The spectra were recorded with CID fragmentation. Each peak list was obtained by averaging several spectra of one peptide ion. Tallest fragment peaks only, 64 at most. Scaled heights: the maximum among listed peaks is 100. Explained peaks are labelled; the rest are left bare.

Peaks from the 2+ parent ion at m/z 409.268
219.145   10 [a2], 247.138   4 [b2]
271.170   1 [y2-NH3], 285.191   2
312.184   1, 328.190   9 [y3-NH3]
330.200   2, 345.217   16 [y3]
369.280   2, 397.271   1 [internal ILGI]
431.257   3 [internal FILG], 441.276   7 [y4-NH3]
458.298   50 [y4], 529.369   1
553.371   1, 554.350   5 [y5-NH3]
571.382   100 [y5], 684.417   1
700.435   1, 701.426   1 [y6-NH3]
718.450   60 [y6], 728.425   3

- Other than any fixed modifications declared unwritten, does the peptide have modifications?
  Negative.

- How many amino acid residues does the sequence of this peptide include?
  7 residues in total.

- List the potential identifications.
  VFILGIR
Estimated confidence: 99%

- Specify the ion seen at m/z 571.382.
  m/z 571.382 corresponds to y5, i.e. the last 5 residues (ILGIR), charge 1+.

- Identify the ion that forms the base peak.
  The signal at m/z 571.382 is annotated y5: the last 5 residues (ILGIR), charge 1+.

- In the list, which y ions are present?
  y3, y4, y5 and y6.